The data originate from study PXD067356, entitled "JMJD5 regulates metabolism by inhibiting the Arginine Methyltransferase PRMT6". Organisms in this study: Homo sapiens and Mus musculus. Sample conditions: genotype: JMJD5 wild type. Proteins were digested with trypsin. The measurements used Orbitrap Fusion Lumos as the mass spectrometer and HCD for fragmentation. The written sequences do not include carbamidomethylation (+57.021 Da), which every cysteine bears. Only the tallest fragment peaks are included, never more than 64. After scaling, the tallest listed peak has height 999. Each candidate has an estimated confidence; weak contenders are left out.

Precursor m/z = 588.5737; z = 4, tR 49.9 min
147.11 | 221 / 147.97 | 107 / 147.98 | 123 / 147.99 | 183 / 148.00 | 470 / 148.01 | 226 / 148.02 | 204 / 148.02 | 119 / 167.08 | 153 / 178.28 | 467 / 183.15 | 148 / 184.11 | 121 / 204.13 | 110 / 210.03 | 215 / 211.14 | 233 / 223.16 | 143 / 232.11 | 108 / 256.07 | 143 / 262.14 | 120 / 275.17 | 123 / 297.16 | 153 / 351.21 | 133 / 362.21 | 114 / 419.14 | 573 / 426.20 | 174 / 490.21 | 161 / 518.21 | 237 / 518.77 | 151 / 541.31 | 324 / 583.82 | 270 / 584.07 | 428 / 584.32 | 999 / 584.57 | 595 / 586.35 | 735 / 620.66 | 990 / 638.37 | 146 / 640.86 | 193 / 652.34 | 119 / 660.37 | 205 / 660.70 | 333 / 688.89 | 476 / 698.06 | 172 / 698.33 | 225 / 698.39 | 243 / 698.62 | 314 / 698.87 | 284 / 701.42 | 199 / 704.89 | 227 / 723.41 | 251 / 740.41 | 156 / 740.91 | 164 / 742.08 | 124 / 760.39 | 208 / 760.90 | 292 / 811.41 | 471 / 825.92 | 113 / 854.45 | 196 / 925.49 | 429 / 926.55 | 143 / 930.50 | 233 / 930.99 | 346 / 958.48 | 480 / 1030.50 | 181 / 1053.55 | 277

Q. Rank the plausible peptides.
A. QMLGERLFPLIQAMHPTLAGK (confidence 99%)

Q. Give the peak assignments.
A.
- y1, 147.11
- y2, 204.13
- y3, 275.17
- y6, 586.35
- y7, 723.41
- y7 2+, 362.21
- y8, 854.45
- y9, 925.49
- y10, 1053.55
- y11 2+, 583.82
- y13 2+, 688.89
- y18 3+, 660.37
- y19 3+, 698.06
- y10-NH3 2+, 518.77
- b6-NH3, 698.33
- b7-NH3, 811.41
- b8-NH3, 958.48
- b11-H2O 2+, 640.86
- b12-H2O 2+, 704.89
- b13-H2O 2+, 740.41
- b13-NH3 2+, 740.91
- a2, 232.11
- parent-H2O 4+, 584.07
- parent-NH3 4+, 584.32
- PL-CO internal, 183.15
- PL internal, 211.14
- parent-NH3 4+ isotope, 584.57
- y18 3+ isotope, 660.70
- y19 3+ isotope, 698.39

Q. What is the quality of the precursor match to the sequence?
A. The calculated value is m/z 588.5736, and the resulting error is +0.1 ppm.

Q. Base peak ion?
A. The ion observed at m/z 584.32 is parent-NH3 4+. It represents the whole peptide after loss of ammonia.

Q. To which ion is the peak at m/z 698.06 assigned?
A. m/z 698.06, ion y19 3+, the last 19 residues (LGERLFPLIQAMHPTLAGK), charge 3+.

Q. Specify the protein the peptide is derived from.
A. Polyadenylate-binding protein 1 (PABPC1, P11940, Homo sapiens), residues 560 to 580; the same sequence is also encoded elsewhere (other genes: 3).